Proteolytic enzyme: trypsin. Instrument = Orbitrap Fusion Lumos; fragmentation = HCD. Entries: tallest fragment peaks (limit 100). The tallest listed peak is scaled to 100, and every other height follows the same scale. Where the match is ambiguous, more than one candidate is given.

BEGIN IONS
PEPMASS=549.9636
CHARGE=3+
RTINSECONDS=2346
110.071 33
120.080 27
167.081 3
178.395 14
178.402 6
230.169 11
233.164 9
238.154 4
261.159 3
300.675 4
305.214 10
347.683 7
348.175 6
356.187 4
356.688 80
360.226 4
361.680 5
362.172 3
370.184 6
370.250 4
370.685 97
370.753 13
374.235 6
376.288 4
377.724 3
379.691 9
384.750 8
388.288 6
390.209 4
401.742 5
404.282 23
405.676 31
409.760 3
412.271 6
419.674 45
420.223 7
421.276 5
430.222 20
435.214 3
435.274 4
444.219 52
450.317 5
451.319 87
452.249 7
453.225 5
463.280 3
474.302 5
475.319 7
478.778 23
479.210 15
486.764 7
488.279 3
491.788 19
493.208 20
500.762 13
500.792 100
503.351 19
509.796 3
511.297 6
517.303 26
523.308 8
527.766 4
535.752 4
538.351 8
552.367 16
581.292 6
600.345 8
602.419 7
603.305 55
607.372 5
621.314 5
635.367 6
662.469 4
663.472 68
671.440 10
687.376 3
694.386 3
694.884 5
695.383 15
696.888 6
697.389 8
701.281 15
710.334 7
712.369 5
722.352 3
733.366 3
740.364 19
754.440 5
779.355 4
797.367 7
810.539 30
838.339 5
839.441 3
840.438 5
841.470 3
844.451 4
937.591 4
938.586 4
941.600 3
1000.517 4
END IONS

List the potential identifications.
{"[TMTpro]-S[Phospho]NDHFIVK[TMTpro]": "very strong, 99%"}

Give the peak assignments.
451.319 y1, 663.472 y3, 810.539 y4, 474.302 y5 2+, 701.281 b3, 838.339 b4, 419.674 b4 2+, 493.208 b5 2+, 523.308 y6-NH3 2+, 488.279 b2-H3PO4, 603.305 b3-H3PO4, 740.364 b4-H3PO4, 370.685 b4-H3PO4 2+, 1000.517 b6-H3PO4, 500.762 b6-H3PO4 2+, 444.219 a1, 517.303 precursor-H3PO4 3+, 233.164 FI-CO internal, 261.159 FI internal, 360.226 FIV internal, 110.071 immonium H, 120.080 immonium F, 305.214 whole tag

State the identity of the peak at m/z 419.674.
m/z 419.674, ion b4 2+, the first 4 residues (SNDH), charge 2+.

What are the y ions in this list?
y1, y3, y4 and y5.